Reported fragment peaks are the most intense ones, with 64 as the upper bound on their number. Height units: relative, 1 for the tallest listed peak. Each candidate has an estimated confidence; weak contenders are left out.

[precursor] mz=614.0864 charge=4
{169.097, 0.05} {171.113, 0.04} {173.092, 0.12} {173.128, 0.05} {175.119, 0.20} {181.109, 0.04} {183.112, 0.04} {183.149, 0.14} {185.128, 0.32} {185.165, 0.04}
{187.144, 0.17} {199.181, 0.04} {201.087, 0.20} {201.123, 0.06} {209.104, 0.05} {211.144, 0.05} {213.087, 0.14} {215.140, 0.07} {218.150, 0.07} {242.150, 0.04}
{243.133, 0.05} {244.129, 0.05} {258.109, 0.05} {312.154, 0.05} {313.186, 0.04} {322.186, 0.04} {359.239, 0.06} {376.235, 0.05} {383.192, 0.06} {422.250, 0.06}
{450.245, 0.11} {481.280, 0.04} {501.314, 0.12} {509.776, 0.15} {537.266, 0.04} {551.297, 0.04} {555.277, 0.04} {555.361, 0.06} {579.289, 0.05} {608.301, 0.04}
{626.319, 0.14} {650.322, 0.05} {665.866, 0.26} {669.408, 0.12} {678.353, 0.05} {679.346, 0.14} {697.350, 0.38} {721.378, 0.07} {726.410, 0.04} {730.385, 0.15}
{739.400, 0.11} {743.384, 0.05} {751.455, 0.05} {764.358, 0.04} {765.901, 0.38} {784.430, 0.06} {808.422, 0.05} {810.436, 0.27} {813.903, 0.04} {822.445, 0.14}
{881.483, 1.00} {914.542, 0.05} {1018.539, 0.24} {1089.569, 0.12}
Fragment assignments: 175.119: y1 +R | 359.239: y3 +LA | 555.361: y5 +PV | 669.408: y6 +N | 784.430: y7 +D | 881.483: y8 +P | 1018.539: y9 +H | 509.776: y9++ | 1089.569: y10 +A | 665.866: y13++ +GAL | 730.385: y14++ +E | 765.901: y15++ +A | 822.445: y16++ +L | 169.097: b2 +AP | 383.192: b4 +DV | 555.277: b6 +AT | 626.319: b7 +A | 697.350: b8 +A | 810.436: b9 +L | 721.378: y14-H2O++ | 537.266: b6-H2O | 608.301: b7-H2O | 679.346: b8-H2O | 171.113: internal VA | 173.092: internal AT | 181.109: internal AH-CO | 185.128: internal AL | 201.087: internal AE | 209.104: internal AH | 213.087: internal PD | 242.150: internal GAL | 244.129: internal ATA | 258.109: internal AEG | 312.154: internal PDV | 313.186: internal GALA | 322.186: internal LAH
Putative peptide: APDVATAALLAEGALAHPDNPVLAR
Reliability: high
Modified residues: none
Chemical formula: C108H177N31O34
Mass error: +3.7 ppm
Bonds covered: 17 of 24
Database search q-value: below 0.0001
Protein: Alpha-2-macroglobulin domain-containing protein (MXAN_0813, Q1DE47)
Location: 414-438
Organism: Myxococcus xanthus
Order not shown by the fragments: A1-P2, D3-V4, A5-T6, G13-L15, P21-V22, L23-A24

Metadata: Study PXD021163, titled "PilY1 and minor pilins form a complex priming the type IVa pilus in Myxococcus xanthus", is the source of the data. organism=Myxococcus xanthus DK 1622. The peptides come from proteins digested with trypsin. Measured on Q Exactive.